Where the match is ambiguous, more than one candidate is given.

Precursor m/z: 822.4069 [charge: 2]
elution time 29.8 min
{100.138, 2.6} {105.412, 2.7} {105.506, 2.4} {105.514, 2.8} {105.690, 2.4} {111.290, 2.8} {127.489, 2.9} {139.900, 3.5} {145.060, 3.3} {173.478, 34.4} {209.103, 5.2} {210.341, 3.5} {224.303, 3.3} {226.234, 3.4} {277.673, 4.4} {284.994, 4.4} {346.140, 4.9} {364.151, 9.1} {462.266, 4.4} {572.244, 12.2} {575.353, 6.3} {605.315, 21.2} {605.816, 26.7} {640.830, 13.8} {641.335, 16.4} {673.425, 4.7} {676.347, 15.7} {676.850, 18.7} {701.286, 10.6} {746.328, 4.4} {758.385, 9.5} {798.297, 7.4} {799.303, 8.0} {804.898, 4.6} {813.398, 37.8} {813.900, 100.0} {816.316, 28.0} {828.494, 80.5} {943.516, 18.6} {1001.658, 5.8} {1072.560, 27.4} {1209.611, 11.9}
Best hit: EYAAHEDPGVLSVTR
Match confidence: 0.99
Modified residues: none
Formula: C71H110N20O25
Theoretical neutral mass: 1642.7951 Da
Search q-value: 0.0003
Precursor neutral mass: 1642.799 Da
Residues the ladder does not order: E1-Y2, P8-V10, S12-R15
Assigned peaks:
- AH internal, 209.10
- b(3)-H2O+, 346.14
- b(3)+, 364.15
- y(4)+, 462.27
- b(5)+, 572.24
- y(5)+, 575.35
- y(11)++, 605.32
- y(11)++ isotope, 605.82
- y(12)++, 640.83
- y(12)++ isotope, 641.34
- y(13)++, 676.35
- y(13)++ isotope, 676.85
- b(6)+, 701.29
- b(7)-H2O+, 798.30
- precursor-H2O++, 813.40
- precursor-NH3++, 813.90
- b(7)+, 816.32
- y(8)+, 828.49
- y(9)+, 943.52
- y(10)+, 1072.56
- y(11)+, 1209.61

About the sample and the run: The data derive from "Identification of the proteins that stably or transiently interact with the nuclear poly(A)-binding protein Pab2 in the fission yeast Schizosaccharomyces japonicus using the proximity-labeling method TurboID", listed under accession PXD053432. The origin of the sample is Schizosaccharomyces japonicus. Experimental condition: material: vegetative cells; genotype: Pab2-TurboID fusion; treatment: bait: Pab2-TurboID proximity labeling; extract: streptavidin enrichment of biotinylated proteins. Protease: trypsin. The instrument was Orbitrap Fusion, and the fragmentation method was HCD.